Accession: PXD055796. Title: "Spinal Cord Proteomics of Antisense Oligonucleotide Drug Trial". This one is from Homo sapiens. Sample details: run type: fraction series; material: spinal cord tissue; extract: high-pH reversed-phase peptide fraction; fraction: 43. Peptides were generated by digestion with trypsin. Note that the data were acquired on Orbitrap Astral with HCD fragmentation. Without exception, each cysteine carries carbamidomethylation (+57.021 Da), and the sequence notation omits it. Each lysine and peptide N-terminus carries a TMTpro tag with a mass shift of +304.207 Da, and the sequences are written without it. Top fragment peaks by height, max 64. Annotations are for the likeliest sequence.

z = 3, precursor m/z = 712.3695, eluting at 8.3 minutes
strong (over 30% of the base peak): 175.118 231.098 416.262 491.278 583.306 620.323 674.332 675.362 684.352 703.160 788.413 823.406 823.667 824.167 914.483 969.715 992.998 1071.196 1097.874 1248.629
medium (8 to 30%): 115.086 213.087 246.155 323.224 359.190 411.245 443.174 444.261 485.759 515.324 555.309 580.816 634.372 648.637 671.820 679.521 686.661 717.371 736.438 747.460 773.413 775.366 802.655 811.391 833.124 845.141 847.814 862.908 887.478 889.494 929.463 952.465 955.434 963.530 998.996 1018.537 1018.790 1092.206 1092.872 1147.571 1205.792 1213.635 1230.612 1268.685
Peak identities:
y1	175.118
y2	246.155
y4	416.262
y5	515.324
y6	675.362
y8	889.494
y9	1018.537
y10	1147.571
y11	1248.629
b2	491.278
b3	620.323
b4	717.371
b5	788.413
b6	887.478
y11-H2O	1230.612
Suggested sequence: GEEPAVTEETLCVGLAR
ID confidence: 99%
Elemental formula: C84[13C]7H152N22[15N]2O32S; Precursor error: -1.6 ppm; Share of listed intensity explained: 31%; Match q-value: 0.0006; Protein's organism: Homo sapiens; Order taken from the database: G1-E2, T10-L11, G14-L15